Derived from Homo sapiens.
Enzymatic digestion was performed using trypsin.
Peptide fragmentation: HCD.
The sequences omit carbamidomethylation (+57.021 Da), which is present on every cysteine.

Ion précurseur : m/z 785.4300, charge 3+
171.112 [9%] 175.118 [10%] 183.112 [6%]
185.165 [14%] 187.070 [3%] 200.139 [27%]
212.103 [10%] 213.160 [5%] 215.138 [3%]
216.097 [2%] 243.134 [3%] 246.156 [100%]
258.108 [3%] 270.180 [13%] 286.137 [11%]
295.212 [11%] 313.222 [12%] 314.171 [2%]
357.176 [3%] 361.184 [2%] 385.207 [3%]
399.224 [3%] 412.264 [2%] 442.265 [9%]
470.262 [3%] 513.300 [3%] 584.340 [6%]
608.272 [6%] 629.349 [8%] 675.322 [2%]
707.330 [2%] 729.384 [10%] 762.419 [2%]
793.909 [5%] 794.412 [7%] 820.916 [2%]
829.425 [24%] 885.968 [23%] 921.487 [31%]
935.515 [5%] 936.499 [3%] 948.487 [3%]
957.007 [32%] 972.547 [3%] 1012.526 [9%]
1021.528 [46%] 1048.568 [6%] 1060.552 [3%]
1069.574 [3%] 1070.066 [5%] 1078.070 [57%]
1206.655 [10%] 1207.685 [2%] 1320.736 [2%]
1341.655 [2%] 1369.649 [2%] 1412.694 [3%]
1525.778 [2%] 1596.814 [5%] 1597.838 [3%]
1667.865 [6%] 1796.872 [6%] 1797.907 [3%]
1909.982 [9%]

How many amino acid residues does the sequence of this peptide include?
22 amino acid residues.

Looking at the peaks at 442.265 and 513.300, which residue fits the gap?
The step is 71.035; alanine (A) has residue mass 71.037 and matches it.

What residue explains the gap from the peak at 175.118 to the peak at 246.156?
The gap equals 71.038 and corresponds to alanine (A), which has a residue mass of 71.037.

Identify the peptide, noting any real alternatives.
#1 AKLEAAIAEAEERGELALKDAR	near certain

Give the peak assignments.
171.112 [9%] [unknown] 175.118 [10%] [y1] 183.112 [6%] [b2-NH3]
185.165 [14%] [unknown] 187.070 [3%] [internal-GE] 200.139 [27%] [b2]
212.103 [10%] [unknown] 213.160 [5%] [unknown] 215.138 [3%] [internal-LE-CO]
216.097 [2%] [unknown] 243.134 [3%] [internal-LE] 246.156 [100%] [y2]
258.108 [3%] [unknown] 270.180 [13%] [unknown] 286.137 [11%] [unknown]
295.212 [11%] [b3-H2O] 313.222 [12%] [b3] 314.171 [2%] [internal-LEA]
357.176 [3%] [unknown] 361.184 [2%] [y3] 385.207 [3%] [internal-LEAA]
399.224 [3%] [unknown] 412.264 [2%] [unknown] 442.265 [9%] [b4]
470.262 [3%] [unknown] 513.300 [3%] [b5] 584.340 [6%] [b6]
608.272 [6%] [unknown] 629.349 [8%] [y11^2] 675.322 [2%] [unknown]
707.330 [2%] [unknown] 729.384 [10%] [y13^2] 762.419 [2%] [unknown]
793.909 [5%] [y14^2] 794.412 [7%] [y14^2 isotope] 820.916 [2%] [y15-NH3^2]
829.425 [24%] [y15^2] 885.968 [23%] [y16^2] 921.487 [31%] [y17^2]
935.515 [5%] [unknown] 936.499 [3%] [unknown] 948.487 [3%] [y18-NH3^2]
957.007 [32%] [y18^2] 972.547 [3%] [y9] 1012.526 [9%] [y19-H2O^2]
1021.528 [46%] [y19^2] 1048.568 [6%] [unknown] 1060.552 [3%] [unknown]
1069.574 [3%] [unknown] 1070.066 [5%] [unknown] 1078.070 [57%] [y20^2]
1206.655 [10%] [unknown] 1207.685 [2%] [unknown] 1320.736 [2%] [unknown]
1341.655 [2%] [unknown] 1369.649 [2%] [unknown] 1412.694 [3%] [unknown]
1525.778 [2%] [unknown] 1596.814 [5%] [unknown] 1597.838 [3%] [unknown]
1667.865 [6%] [unknown] 1796.872 [6%] [unknown] 1797.907 [3%] [unknown]
1909.982 [9%] [unknown]